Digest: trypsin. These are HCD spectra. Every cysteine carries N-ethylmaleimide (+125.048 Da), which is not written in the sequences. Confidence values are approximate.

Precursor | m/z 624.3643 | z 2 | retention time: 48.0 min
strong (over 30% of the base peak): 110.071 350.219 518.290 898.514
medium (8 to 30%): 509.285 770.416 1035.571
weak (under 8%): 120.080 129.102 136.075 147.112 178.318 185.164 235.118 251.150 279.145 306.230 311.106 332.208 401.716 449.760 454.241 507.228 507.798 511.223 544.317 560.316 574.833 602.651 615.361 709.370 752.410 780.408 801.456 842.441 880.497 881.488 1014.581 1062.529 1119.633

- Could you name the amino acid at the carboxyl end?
  The residue is lysine (K).

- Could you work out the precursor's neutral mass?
  1246.714 Da, from (m/z − 1.00728) × 2.

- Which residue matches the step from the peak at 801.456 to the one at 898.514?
  The match is proline (P): gap 97.058, residue mass 97.053.

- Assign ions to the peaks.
  147.112 is y1, 544.317 is y5, 801.456 is y7, 898.514 is y8, 449.760 is y8++, 1035.571 is y9, 518.290 is y9++, 574.833 is y10++, 350.219 is b3, 1014.581 is b9, 507.798 is b9++, 129.102 is y1-H2O, 880.497 is y8-H2O, 881.488 is y8-NH3, 509.285 is y9-H2O++, 332.208 is b3-H2O, 185.164 is a2, 615.361 is precursor-H2O++, 235.118 is int. HP, 251.150 is int. LH, 110.071 is Imm-H

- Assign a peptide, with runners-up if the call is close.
  VLHPTRPNVSK
Conf.: 0.99

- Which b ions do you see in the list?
  b3 and b9.

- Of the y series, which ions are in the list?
  y1, y5, y7, y8, y9 and y10.